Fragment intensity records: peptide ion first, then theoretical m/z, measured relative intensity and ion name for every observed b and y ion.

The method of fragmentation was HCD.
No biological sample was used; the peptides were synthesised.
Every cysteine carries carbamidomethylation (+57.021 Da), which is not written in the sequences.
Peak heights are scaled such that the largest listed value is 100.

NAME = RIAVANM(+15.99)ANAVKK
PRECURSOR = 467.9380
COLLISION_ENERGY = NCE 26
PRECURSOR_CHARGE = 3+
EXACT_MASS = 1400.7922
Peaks
  <peak mz="147.113" i="38"/> "y1"
  <peak mz="256.171" i="11"/> "b5^2+"
  <peak mz="270.192" i="2"/> "b2"
  <peak mz="275.208" i="27"/> "y2"
  <peak mz="280.182" i="7"/> "y5^2+"
  <peak mz="313.193" i="21"/> "b6^2+"
  <peak mz="315.700" i="12"/> "y6^2+"
  <peak mz="341.230" i="23"/> "b3"
  <peak mz="374.276" i="13"/> "y3"
  <peak mz="386.710" i="82"/> "b7^2+"
  <peak mz="389.218" i="39"/> "y7^2+"
  <peak mz="422.229" i="7"/> "b8^2+"
  <peak mz="440.298" i="70"/> "b4"
  <peak mz="445.313" i="19"/> "y4"
  <peak mz="446.239" i="31"/> "y8^2+"
  <peak mz="479.250" i="12"/> "b9^2+"
  <peak mz="481.758" i="17"/> "y9^2+"
  <peak mz="511.335" i="70"/> "b5"
  <peak mz="514.769" i="28"/> "b10^2+"
  <peak mz="559.356" i="53"/> "y5"
  <peak mz="564.303" i="5"/> "b11^2+"
  <peak mz="623.353" i="3"/> "y12^2+"
  <peak mz="625.378" i="100"/> "b6"
  <peak mz="630.393" i="82"/> "y6"
  <peak mz="772.413" i="13"/> "b7"
  <peak mz="777.429" i="21"/> "y7"
  <peak mz="843.451" i="4"/> "b8"
  <peak mz="891.472" i="11"/> "y8"
  <peak mz="1028.531" i="5"/> "b10"
  <peak mz="1127.599" i="9"/> "b11"
//

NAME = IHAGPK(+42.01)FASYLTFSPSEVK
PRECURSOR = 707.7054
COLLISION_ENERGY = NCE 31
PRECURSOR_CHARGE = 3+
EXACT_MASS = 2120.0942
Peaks
  <peak mz="147.113" i="7"/> "y1"
  <peak mz="246.181" i="12"/> "y2"
  <peak mz="251.150" i="16"/> "b2"
  <peak mz="322.187" i="9"/> "b3"
  <peak mz="323.687" i="19"/> "b6^2+"
  <peak mz="375.224" i="2"/> "y3"
  <peak mz="379.209" i="4"/> "b4"
  <peak mz="397.221" i="24"/> "b7^2+"
  <peak mz="432.740" i="13"/> "b8^2+"
  <peak mz="462.256" i="5"/> "y4"
  <peak mz="476.262" i="11"/> "b5"
  <peak mz="557.788" i="6"/> "b10^2+"
  <peak mz="559.309" i="59"/> "y5"
  <peak mz="614.330" i="5"/> "b11^2+"
  <peak mz="646.341" i="84"/> "y6"
  <peak mz="664.854" i="2"/> "b12^2+"
  <peak mz="793.409" i="86"/> "y7"
  <peak mz="864.473" i="21"/> "b8"
  <peak mz="894.457" i="100"/> "y8"
  <peak mz="951.505" i="28"/> "b9"
  <peak mz="1007.541" i="36"/> "y9"
  <peak mz="1114.568" i="31"/> "b10"
  <peak mz="1170.604" i="11"/> "y10"
  <peak mz="1227.652" i="8"/> "b11"
  <peak mz="1257.636" i="12"/> "y11"
  <peak mz="1328.673" i="3"/> "y12"
//

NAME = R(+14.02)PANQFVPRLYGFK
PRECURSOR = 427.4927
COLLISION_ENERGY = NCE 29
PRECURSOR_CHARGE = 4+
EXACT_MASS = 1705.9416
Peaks
  <peak mz="147.113" i="14"/> "y1"
  <peak mz="227.132" i="6"/> "b4^2+"
  <peak mz="268.177" i="21"/> "b2"
  <peak mz="291.161" i="3"/> "b5^2+"
  <peak mz="294.181" i="5"/> "y2"
  <peak mz="339.214" i="26"/> "b3"
  <peak mz="351.203" i="3"/> "y3"
  <peak mz="440.756" i="100"/> "y7^2+"
  <peak mz="453.257" i="18"/> "b4"
  <peak mz="490.290" i="35"/> "y8^2+"
  <peak mz="514.266" i="2"/> "y4"
  <peak mz="563.824" i="22"/> "y9^2+"
  <peak mz="581.315" i="16"/> "b5"
  <peak mz="707.391" i="4"/> "b12^2+"
  <peak mz="728.384" i="4"/> "b6"
  <peak mz="880.504" i="21"/> "y7"
//

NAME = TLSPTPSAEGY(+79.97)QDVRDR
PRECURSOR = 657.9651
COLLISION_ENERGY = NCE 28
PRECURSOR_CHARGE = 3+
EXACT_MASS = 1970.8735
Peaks
  <peak mz="175.119" i="7"/> "y1"
  <peak mz="215.139" i="41"/> "b2"
  <peak mz="273.161" i="7"/> "y4^2+"
  <peak mz="302.171" i="14"/> "b3"
  <peak mz="544.730" i="4"/> "y8^2+"
  <peak mz="545.315" i="5"/> "y4"
  <peak mz="609.251" i="3"/> "y9^2+"
  <peak mz="644.770" i="4"/> "y10^2+"
  <peak mz="688.286" i="10"/> "y11^2+"
  <peak mz="736.812" i="100"/> "y12^2+"
  <peak mz="787.336" i="31"/> "y13^2+"
  <peak mz="835.862" i="48"/> "y14^2+"
  <peak mz="879.378" i="68"/> "y15^2+"
  <peak mz="1088.452" i="5"/> "y8"
  <peak mz="1217.495" i="2"/> "y9"
  <peak mz="1472.617" i="4"/> "y12"
//

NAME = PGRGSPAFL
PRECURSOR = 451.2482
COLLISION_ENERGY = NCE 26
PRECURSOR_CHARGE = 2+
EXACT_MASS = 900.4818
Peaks
  <peak mz="132.102" i="19"/> "y1"
  <peak mz="276.648" i="3"/> "b6^2+"
  <peak mz="279.170" i="30"/> "y2"
  <peak mz="312.167" i="21"/> "b7^2+"
  <peak mz="385.701" i="25"/> "b8^2+"
  <peak mz="447.260" i="2"/> "y4"
  <peak mz="455.236" i="5"/> "b5"
  <peak mz="623.326" i="100"/> "b7"
  <peak mz="770.394" i="34"/> "b8"
//

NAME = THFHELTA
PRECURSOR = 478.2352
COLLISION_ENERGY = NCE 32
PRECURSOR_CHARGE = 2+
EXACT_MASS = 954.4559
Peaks
  <peak mz="191.103" i="85"/> "y2"
  <peak mz="239.114" i="61"/> "b2"
  <peak mz="262.124" i="24"/> "b4^2+"
  <peak mz="326.646" i="100"/> "b5^2+"
  <peak mz="383.188" i="53"/> "b6^2+"
  <peak mz="386.182" i="44"/> "b3"
  <peak mz="427.711" i="4"/> "y7^2+"
  <peak mz="433.711" i="10"/> "b7^2+"
  <peak mz="523.241" i="62"/> "b4"
  <peak mz="570.288" i="6"/> "y5"
  <peak mz="652.284" i="94"/> "b5"
  <peak mz="717.357" i="6"/> "y6"
  <peak mz="765.368" i="21"/> "b6"
//

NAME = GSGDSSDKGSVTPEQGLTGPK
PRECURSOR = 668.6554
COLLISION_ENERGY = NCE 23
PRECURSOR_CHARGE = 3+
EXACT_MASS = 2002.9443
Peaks
  <peak mz="145.061" i="4"/> "b2"
  <peak mz="301.187" i="2"/> "y3"
  <peak mz="317.109" i="4"/> "b4"
  <peak mz="402.235" i="2"/> "y4"
  <peak mz="404.141" i="2"/> "b5"
  <peak mz="463.751" i="100"/> "y9^2+"
  <peak mz="489.212" i="4"/> "b11^2+"
  <peak mz="514.275" i="26"/> "y10^2+"
  <peak mz="539.736" i="25"/> "b12^2+"
  <peak mz="572.340" i="8"/> "y6"
  <peak mz="588.262" i="2"/> "b13^2+"
  <peak mz="606.200" i="1"/> "b7"
  <peak mz="652.784" i="2"/> "b14^2+"
  <peak mz="700.399" i="10"/> "y7"
  <peak mz="734.295" i="2"/> "b8"
  <peak mz="757.396" i="2"/> "y15^2+"
  <peak mz="800.912" i="5"/> "y16^2+"
  <peak mz="829.441" i="5"/> "y8"
  <peak mz="844.429" i="8"/> "y17^2+"
  <peak mz="878.349" i="5"/> "b10"
  <peak mz="901.942" i="4"/> "y18^2+"
  <peak mz="926.494" i="64"/> "y9"
  <peak mz="930.453" i="12"/> "y19^2+"
  <peak mz="977.417" i="15"/> "b11"
  <peak mz="1027.542" i="7"/> "y10"
  <peak mz="1078.465" i="25"/> "b12"
//

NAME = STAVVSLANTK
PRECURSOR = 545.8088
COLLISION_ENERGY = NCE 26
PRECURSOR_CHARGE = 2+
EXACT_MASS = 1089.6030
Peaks
  <peak mz="147.113" i="1"/> "y1"
  <peak mz="189.087" i="18"/> "b2"
  <peak mz="248.160" i="3"/> "y2"
  <peak mz="260.124" i="26"/> "b3"
  <peak mz="359.193" i="36"/> "b4"
  <peak mz="362.203" i="8"/> "y3"
  <peak mz="366.716" i="3"/> "y7^2+"
  <peak mz="416.250" i="1"/> "y8^2+"
  <peak mz="433.241" i="13"/> "y4"
  <peak mz="451.769" i="2"/> "y9^2+"
  <peak mz="458.261" i="10"/> "b5"
  <peak mz="545.293" i="4"/> "b6"
  <peak mz="546.325" i="44"/> "y5"
  <peak mz="633.357" i="67"/> "y6"
  <peak mz="732.425" i="100"/> "y7"
  <peak mz="831.493" i="35"/> "y8"
  <peak mz="902.531" i="42"/> "y9"
//

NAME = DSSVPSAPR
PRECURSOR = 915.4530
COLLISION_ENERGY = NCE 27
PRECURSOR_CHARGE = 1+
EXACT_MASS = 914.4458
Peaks
  <peak mz="175.119" i="1"/> "y1"
  <peak mz="272.172" i="8"/> "y2"
  <peak mz="290.098" i="1"/> "b3"
  <peak mz="343.209" i="3"/> "y3"
  <peak mz="389.167" i="3"/> "b4"
  <peak mz="527.294" i="9"/> "y5"
  <peak mz="626.362" i="2"/> "y6"
  <peak mz="644.289" i="4"/> "b7"
  <peak mz="713.394" i="2"/> "y7"
  <peak mz="800.426" i="100"/> "y8"
//